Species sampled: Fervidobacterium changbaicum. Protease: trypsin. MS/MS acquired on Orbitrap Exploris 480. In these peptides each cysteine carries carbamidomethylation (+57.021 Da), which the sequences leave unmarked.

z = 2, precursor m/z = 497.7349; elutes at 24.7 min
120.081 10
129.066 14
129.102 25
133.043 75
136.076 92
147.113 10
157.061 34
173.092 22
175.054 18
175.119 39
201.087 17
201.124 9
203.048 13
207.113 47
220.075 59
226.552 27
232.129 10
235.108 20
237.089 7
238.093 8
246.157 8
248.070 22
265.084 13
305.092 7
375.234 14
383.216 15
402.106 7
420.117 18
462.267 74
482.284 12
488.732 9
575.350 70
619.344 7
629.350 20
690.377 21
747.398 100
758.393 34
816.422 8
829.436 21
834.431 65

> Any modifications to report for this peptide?
Negative.

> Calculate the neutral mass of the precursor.
Subtract 1.00728 from the m/z and multiply the result by 2: 993.455 Da.

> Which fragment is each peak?
133.04 [a1], 175.12 [y1], 201.12 [int(IS)], 220.08 [a2], 248.07 [b2], 305.09 [b3], 375.23 [y3], 402.11 [b4-H2O], 420.12 [b4], 462.27 [y4], 488.73 [precursor-H2O(2+)], 575.35 [y5], 690.38 [y6], 747.40 [y7], 816.42 [y8-H2O], 834.43 [y8]

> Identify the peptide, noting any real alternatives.
CSGDISSIR
Conf.: almost certain